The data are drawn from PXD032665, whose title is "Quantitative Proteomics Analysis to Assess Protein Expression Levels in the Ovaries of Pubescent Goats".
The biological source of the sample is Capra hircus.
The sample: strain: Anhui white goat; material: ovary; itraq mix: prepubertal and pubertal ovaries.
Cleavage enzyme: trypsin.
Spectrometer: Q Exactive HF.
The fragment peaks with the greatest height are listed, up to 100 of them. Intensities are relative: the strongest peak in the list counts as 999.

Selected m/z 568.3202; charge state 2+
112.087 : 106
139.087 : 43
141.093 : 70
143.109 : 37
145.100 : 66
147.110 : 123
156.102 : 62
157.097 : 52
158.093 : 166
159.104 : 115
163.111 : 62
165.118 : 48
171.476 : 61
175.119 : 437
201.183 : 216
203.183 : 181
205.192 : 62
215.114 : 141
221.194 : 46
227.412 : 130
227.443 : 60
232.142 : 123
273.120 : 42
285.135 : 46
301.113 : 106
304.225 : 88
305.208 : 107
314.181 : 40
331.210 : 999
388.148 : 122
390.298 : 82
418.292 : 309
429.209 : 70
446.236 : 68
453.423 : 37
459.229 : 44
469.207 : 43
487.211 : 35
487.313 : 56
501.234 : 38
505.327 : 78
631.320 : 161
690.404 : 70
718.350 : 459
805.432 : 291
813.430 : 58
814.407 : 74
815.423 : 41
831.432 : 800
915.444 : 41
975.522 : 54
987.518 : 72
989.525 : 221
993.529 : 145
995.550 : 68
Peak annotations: 331.210: y3, 718.350: y7, 175.119: y1, 418.292: b1, 805.432: b5, 158.093: y1-NH3, 631.320: y6, 215.114: y2-NH3, 232.142: y2, 388.148: SGQD internal, 301.113: GQD internal, 112.087: R-NH3 immonium, 390.298: a1, 505.327: b2, 690.404: b4, 429.209: y4-NH3, 446.236: y4, 487.313: b2-H2O, 157.097: VG internal, 273.120: SGQ internal, 314.181: y3-NH3
Candidate sequences:
- [iTRAQ8plex]-LSGQDVGR (near certain, 99%)
Chemical formula: C40[13C]7H82N15[15N]O16; Monoisotopic mass: 1134.6300 Da; Explained intensity: 54%; Residues the ladder does not order: G3-Q4